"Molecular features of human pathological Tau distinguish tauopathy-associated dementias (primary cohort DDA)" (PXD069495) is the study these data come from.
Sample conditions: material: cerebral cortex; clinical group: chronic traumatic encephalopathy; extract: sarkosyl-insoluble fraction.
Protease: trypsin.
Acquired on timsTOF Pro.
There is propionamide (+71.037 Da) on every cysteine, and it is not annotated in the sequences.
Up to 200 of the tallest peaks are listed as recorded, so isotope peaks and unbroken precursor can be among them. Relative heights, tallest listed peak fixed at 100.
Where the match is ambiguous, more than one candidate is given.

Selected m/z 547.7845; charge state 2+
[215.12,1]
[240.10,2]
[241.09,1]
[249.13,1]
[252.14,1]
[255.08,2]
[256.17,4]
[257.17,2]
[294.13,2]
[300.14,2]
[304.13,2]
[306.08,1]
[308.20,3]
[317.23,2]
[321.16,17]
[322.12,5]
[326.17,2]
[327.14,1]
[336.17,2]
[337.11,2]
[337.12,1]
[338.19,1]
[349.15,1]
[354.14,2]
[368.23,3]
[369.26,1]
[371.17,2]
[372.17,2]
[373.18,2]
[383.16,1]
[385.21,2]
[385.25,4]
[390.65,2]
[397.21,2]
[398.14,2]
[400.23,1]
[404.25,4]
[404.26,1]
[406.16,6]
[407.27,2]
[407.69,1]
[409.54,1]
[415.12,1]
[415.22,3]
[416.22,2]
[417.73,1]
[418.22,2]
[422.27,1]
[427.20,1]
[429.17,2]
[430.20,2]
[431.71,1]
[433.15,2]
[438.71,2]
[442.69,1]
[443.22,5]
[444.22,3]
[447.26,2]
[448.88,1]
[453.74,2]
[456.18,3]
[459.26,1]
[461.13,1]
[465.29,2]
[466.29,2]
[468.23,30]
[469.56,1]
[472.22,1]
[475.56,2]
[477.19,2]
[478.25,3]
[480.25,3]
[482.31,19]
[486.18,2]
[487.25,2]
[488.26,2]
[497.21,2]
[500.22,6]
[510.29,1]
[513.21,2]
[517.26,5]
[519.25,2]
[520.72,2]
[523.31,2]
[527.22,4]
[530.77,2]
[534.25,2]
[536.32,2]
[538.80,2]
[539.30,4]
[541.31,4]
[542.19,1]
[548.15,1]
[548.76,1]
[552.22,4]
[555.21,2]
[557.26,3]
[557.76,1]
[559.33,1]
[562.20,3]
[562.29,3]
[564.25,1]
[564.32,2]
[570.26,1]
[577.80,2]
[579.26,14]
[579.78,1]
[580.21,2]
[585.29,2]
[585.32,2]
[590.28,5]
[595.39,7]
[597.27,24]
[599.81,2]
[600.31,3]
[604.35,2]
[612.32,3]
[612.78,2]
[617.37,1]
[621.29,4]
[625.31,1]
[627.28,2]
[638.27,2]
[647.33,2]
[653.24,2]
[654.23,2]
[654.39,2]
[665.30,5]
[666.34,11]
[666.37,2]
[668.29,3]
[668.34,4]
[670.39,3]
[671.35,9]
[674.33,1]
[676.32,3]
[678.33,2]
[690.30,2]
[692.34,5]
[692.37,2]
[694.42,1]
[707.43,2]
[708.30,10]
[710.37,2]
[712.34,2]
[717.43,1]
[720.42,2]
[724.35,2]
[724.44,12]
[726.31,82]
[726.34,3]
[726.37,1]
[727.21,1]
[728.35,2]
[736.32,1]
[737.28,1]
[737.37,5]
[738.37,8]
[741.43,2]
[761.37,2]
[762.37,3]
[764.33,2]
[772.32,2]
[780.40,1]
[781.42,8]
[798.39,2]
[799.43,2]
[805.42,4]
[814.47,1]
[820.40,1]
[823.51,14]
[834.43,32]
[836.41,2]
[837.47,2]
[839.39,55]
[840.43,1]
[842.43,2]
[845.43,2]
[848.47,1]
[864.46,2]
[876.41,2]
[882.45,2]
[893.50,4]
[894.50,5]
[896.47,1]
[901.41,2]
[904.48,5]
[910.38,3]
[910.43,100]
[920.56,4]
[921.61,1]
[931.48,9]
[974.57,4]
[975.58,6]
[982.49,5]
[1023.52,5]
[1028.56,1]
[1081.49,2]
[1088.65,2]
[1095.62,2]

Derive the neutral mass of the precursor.
With 1.00728 as the proton mass, (m/z − 1.00728) × 2 = 1093.554 Da.

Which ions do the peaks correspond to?
- 321.16: y2
- 468.23: y3
- 597.27: y4
- 726.31: y5
- 839.39: y6
- 910.43: y7
- 1023.52: y8
- 256.17: b3
- 369.26: b4
- 579.26: y4-18
- 708.30: y5-18
- 294.13: internal FC-28
- 322.12: internal FC
- 406.16: internal EEF
- 443.22: internal AIEE
- 257.17: b3 M+1
- 444.22: internal AIEE M+1

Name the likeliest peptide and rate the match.
ALAIEEFCK
Estimated confidence: 99%
Other candidates: n/a

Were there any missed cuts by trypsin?
No site was missed.

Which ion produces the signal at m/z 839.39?
m/z 839.39 is y6: the last 6 residues (IEEFCK), charge 1+.

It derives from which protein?
Palmitoyl-protein thioesterase ABHD10, mitochondrial (ABHD10, Q9NUJ1), residues 93 to 101.

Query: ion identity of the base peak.
The peak at m/z 910.43 is the ion y7, which here means the last 7 residues (AIEEFCK), charge 1+.